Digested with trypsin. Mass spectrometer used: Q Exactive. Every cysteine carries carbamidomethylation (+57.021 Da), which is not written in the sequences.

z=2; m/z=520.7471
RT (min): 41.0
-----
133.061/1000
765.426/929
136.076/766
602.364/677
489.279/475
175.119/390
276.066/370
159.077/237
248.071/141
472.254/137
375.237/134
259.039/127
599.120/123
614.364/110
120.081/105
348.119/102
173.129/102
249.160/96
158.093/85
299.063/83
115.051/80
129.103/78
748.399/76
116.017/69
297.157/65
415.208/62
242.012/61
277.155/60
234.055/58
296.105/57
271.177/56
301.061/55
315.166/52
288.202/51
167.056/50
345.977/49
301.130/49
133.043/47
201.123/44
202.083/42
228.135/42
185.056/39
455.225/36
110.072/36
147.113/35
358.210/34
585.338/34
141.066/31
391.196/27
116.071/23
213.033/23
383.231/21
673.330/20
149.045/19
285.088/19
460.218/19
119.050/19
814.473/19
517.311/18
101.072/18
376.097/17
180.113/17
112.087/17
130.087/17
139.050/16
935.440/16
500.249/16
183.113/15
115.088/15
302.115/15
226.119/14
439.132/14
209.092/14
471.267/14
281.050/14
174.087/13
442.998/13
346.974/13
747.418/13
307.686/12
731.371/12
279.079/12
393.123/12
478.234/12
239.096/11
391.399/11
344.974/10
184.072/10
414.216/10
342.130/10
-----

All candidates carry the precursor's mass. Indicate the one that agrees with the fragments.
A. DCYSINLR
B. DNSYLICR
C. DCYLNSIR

C, that is, DCYLNSIR. Matched b and y fragment ions: 6 for A, 1 for B and 8 for C.

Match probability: 0.99
Fragment assignments: 765.426 -> y6; 136.076 -> immonium Y; 602.364 -> y5; 489.279 -> y4; 175.119 -> y1; 276.066 -> b2; 248.071 -> a2; 472.254 -> y4-NH3; 375.237 -> y3; 173.129 -> int. SI-CO; 249.160 -> int. YL-CO; 158.093 -> y1-NH3; 748.399 -> y6-NH3; 297.157 -> int. LNS-H2O; 277.155 -> int. YL; 271.177 -> y2-NH3; 315.166 -> int. LNS; 288.202 -> y2; 133.043 -> immonium C(cam); 201.123 -> int. SI; 202.083 -> int. NS; 228.135 -> int. LN; 358.210 -> y3-NH3; 585.338 -> y5-NH3; 391.196 -> int. YLN; 112.087 -> immonium R-NH3; 183.113 -> int. SI-H2O; 439.132 -> b3; 471.267 -> y4-H2O; 174.087 -> int. NS-CO; 747.418 -> y6-H2O; 478.234 -> int. YLNS; 184.072 -> int. NS-H2O